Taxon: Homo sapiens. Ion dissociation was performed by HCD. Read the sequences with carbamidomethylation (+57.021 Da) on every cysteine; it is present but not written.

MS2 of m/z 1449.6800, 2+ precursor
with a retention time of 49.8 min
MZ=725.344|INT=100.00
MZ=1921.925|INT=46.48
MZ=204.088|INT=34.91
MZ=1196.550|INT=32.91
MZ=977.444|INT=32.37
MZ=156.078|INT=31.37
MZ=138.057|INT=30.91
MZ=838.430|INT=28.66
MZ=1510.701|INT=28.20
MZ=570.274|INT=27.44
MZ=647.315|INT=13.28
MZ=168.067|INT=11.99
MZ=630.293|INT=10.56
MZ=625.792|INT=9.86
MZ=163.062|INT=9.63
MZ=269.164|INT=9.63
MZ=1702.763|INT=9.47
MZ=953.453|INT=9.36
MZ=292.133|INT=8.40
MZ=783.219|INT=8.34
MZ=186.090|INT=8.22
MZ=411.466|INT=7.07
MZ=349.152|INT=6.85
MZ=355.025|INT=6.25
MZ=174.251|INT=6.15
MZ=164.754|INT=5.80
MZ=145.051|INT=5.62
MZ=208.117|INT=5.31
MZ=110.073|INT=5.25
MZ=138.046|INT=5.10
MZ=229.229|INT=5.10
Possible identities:
- GQYQGLSQDPNSLSNLDQDLPNNMIH (90%)
PTMs: none
Molecular formula: C121H188N36O45S
Calculated mass: 2897.3250 Da
Explained intensity: 71%
Backbone bonds with an ion: 11 of 25
Source protein: UDP-glucose:glycoprotein glucosyltransferase 1 (UGGT1, Q9NYU2)
Protein positions: 1436-1461
Protein's organism: Homo sapiens
Neutral mass: 2897.345 Da
Residues the ladder does not order: G1-Q2, Q4-L6, S7-D9, P10-L13, S14-L16, D17-Q18, P21-M24
Identified fragments: 110.073 (imm. H), 156.078 (y1), 186.090 (b2), 269.164 (y2), 292.133 (int QY), 349.152 (b3), 570.274 (int PNNMI), 630.293 (b6-NH3), 647.315 (b6), 725.344 (y6), 838.430 (y7), 953.453 (y8), 977.444 (b9), 1196.550 (y10), 1510.701 (y13), 1921.925 (y17)